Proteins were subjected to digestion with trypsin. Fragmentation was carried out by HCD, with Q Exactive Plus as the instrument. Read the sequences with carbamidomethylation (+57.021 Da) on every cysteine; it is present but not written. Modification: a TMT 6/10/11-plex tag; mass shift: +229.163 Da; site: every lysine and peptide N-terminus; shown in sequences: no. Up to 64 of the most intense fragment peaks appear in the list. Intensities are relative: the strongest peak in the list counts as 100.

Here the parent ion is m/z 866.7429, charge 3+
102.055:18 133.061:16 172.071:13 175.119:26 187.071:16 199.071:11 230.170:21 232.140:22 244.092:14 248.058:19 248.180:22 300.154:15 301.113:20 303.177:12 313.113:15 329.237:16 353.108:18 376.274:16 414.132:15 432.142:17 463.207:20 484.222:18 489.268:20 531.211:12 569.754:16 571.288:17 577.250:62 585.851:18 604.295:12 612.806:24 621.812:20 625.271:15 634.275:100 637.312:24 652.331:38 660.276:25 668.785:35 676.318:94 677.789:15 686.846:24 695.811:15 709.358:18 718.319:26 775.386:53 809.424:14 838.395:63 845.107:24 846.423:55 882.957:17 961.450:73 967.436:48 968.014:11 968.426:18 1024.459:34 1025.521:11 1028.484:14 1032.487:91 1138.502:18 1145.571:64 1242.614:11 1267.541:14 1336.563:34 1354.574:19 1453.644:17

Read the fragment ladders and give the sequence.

The precursor, m/z 866.7429 with charge state 3+, has neutral mass 2597.207 Da.

Start at 19.018 (water plus a proton) and follow the y series from the C-terminus:
y1 175.119: +156.101 = R
y2 232.140: +57.021 = G
y3 303.177: +71.037 = A
y4 463.207: +160.030 = C(+57.02)
y5 577.250: +114.043 = N
y6 676.318: +99.068 = V
y7 775.386: +99.068 = V
y8 846.423: +71.037 = A
y9 961.450: +115.027 = D
y10 1032.487: +71.037 = A
y11 1145.571: +113.084 = L/I
From the final y ion to the full peptide (MH+): 1452.64 = a gap, left open

b series, read from the N-terminus, starting from a proton (1.007):
b1 329.237: +328.230 = V with the terminal +229.16
b2 489.268: +160.031 = C(+57.02)
b3 652.331: +163.063 = Y
b4 709.358: +57.027 = G
b5 838.395: +129.037 = E
b6 967.436: +129.041 = E
b7 1024.459: +57.023 = G
b8 1138.502: +114.043 = N
b9 1267.541: +129.039 = E
b10 1354.574: +87.033 = S
b11 1453.644: +99.070 = V

The spectrum is assigned to VCYGEEGNESVIADAVVNCAGR, calculated mass 2597.205 Da. The masses do not tell L from I, so that choice is not read from the ladders.

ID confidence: confident
Identified fragments: 676.318 y6, 1032.487 y10, 961.450 y9, 1145.571 y11, 838.395 b5, 577.250 y5, 846.423 y8, 775.386 y7, 967.436 b6, 652.331 b3, 1336.563 b10-H2O, 1024.459 b7, 175.119 y1, 232.140 y2, 230.170 cleaved tag, 489.268 b2, 301.113 int. EGN, 463.207 y4, 1354.574 b10, 102.055 imm E, 1138.502 b8, 709.358 b4, 1453.644 b11, 329.237 b1, 187.071 int. GE, 300.154 int. IAD, 1267.541 b9, 244.092 int. NE, 172.071 int. GN, 303.177 y3